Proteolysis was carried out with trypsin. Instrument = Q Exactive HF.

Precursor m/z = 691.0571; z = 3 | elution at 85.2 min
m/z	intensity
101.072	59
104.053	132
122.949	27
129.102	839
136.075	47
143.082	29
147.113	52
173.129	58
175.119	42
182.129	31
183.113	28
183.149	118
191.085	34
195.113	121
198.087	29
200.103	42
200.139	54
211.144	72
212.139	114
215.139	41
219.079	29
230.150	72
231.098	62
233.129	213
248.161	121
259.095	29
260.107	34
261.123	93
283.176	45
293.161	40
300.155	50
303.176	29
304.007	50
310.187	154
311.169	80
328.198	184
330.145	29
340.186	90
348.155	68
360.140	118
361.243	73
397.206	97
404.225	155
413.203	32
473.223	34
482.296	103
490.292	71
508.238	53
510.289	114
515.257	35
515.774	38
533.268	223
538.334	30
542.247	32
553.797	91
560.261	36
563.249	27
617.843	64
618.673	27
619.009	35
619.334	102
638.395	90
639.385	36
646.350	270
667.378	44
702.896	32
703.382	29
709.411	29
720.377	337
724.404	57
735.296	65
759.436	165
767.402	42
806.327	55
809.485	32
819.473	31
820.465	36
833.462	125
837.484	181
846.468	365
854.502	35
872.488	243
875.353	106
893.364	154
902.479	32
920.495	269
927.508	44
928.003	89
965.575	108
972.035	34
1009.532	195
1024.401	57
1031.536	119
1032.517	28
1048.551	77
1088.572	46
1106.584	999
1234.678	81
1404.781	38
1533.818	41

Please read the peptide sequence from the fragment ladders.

The 3+ precursor at m/z 691.0571 corresponds to a neutral mass of 2070.149 Da.

The y ladder begins at 19.018 (water plus a proton) and is read from the C-terminus:
y1 175.119: +156.101 = R
y? 303.176: +128.057 = a gap, perhaps Q, or A + G
y? 404.225: +101.049 = T
y? 533.268: +129.043 = E
y? 646.350: +113.082 = L/I
y? 759.436: +113.086 = L/I
y? 846.468: +87.032 = S
y? 1009.532: +163.064 = Y
y? 1106.584: +97.052 = P
y? 1234.678: +128.094 = K
y? 1404.781: +170.103 = a gap, perhaps A + V, or G + L/I
y? 1533.818: +129.037 = E
How far from the last y ion to MH+? 537.34 = a stretch of undetermined residues

Reading from the N-terminal end, the b series starts at a proton (1.007):
b2 200.139: +199.132 = a gap, perhaps A + K
b3 328.198: +128.059 = Q
b5 538.334: +210.136 = a gap, perhaps L/I + P
b6 667.378: +129.044 = E
b7 724.404: +57.026 = G
b8 837.484: +113.080 = L/I
b9 965.575: +128.091 = K

These steps get as far as <gap 199.132>Q<gap 210.136>EGLKPYSLLET<gap 128.057>R, leaving the gaps open. I and L are not distinguished.

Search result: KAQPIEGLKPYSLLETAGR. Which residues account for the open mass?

199.132 = KA (calculated 199.132)
210.136 = PI (calculated 210.137)
128.057 = AG (calculated 128.059)
Calculated mass 2070.147 Da; observed 2070.149 Da.

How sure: secure
Assigned peaks: imm. Q at 101.07; imm. Y at 136.08; y1 at 175.12; b2-H2O at 182.13; b2-NH3 at 183.11; int(PI-CO) at 183.15; int(AQ) at 200.10; b2 at 200.14; int(PI) at 211.14; int(ET) at 231.10; int(PY-CO) at 233.13; int(PY) at 261.12; int(IEG) at 300.16; y3 at 303.18; b3-H2O at 310.19; b3-NH3 at 311.17; b3 at 328.20; int(PYS-H2O) at 330.15; int(PIE) at 340.19; int(PYS) at 348.16; int(PIEG) at 397.21; y4 at 404.23; int(PIEGL) at 510.29; y5-H2O at 515.26; y5 at 533.27; b5 at 538.33; y10²⁺ at 553.80; y11²⁺ at 617.84; a6 at 639.39; y6 at 646.35; b6 at 667.38; y13²⁺ at 702.90; b7 at 724.40; y7 at 759.44; a8 at 809.49; b8-H2O at 819.47; b8 at 837.48; y8 at 846.47; y16²⁺ at 872.49; y17-H2O²⁺ at 927.51; y17-NH3²⁺ at 928.00; b9 at 965.58; y18²⁺ at 972.04; y9 at 1009.53; y10-H2O at 1088.57; y10 at 1106.58; y11 at 1234.68; y13 at 1404.78; y14 at 1533.82
Further peaks fit a co-eluting peptide: TKSDMGDASMQSITEEITK, 3+, precursor 691.32. Ions: y1 at 147.11; b2 at 230.15; y2 at 248.16; y3 at 361.24; b5 at 563.25; y5 at 619.33; y6 at 720.38; b7 at 735.30; y7 at 833.46; b9 at 893.36; y8 at 920.50; b10 at 1024.40; y9 at 1048.55